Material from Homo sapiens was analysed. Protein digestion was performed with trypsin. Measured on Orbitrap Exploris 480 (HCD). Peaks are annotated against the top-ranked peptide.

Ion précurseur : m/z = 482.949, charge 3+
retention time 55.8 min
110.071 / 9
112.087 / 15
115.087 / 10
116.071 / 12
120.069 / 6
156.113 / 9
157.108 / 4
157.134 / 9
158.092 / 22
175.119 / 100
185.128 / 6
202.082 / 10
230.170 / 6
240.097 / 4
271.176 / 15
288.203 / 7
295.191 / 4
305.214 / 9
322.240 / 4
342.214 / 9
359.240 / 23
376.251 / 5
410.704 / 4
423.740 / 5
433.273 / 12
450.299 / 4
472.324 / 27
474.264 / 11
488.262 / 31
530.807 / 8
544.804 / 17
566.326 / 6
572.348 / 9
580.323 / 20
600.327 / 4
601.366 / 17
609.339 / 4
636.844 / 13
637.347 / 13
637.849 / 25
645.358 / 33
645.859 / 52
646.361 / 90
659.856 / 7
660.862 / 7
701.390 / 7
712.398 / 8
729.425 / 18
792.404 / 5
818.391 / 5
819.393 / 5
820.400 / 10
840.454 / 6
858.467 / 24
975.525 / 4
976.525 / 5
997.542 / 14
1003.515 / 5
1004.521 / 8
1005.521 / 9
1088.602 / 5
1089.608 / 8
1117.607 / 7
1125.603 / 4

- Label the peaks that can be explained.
  y1+ +R	175.119
y2+ +L	288.203
y3+ +A	359.240
y4+ +I	472.324
y5+ +E	601.366
y6+ +Q	729.425
y7+ +E	858.467
b1+ +[+304.2071]-Q	433.273
b2++ +R	295.191
b4++ +EQ	423.740
b5+ +E	975.525
b5++	488.262
b6+ +I	1088.602
b6++	544.804
b7++ +A	580.323
y1-H2O+	157.108
y1-NH3+	158.092
y2-NH3+	271.176
y3-NH3+	342.214
y6-NH3+	712.398
y7-H2O+	840.454
y8-NH3+	997.542
b2-NH3+	572.348
b3-NH3+	701.390
internal IA-CO	157.134
internal IA	185.128
imm R-NH3	112.087
whole tag	305.214
b5+ iso1	976.525

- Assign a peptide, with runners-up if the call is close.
  [+304.2071]-QREQEIALR
Estimated confidence: 0.99
Could also be: none